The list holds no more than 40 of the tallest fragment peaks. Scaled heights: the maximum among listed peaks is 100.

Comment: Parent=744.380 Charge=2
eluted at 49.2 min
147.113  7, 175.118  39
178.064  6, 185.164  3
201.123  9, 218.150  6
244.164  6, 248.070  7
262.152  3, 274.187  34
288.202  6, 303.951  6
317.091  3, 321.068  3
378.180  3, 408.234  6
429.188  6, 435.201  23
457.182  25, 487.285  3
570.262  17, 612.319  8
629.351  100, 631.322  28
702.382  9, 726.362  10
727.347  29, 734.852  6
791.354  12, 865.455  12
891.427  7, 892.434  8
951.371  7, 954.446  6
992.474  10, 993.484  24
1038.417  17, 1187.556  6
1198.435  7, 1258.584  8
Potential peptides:
- LVESGHYASQQIR | strong, 90%
Calculated mass: 1486.7528 Da
Matched intensity: 14%
Order taken from the database: L1-H6, A8-Q11
Assigned peaks:
175.118 → y1
865.455 → y7
702.382 → y6
1258.584 → y11-NH3
288.202 → y2
185.164 → a2

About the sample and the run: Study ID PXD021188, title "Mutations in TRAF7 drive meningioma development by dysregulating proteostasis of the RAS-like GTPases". This sample is of Homo sapiens origin. The study asks how loss of the E3 ubiquitin ligase TRAF7, mutated in meningioma, rewires the proteome of primary meningeal cells. These shotgun proteome runs likely compare TRAF7 knockdown (shTRAF7) with GFP control knockdown (shGFP), in triplicate. enzyme=trypsin. Acquisition was done on Q Exactive HF.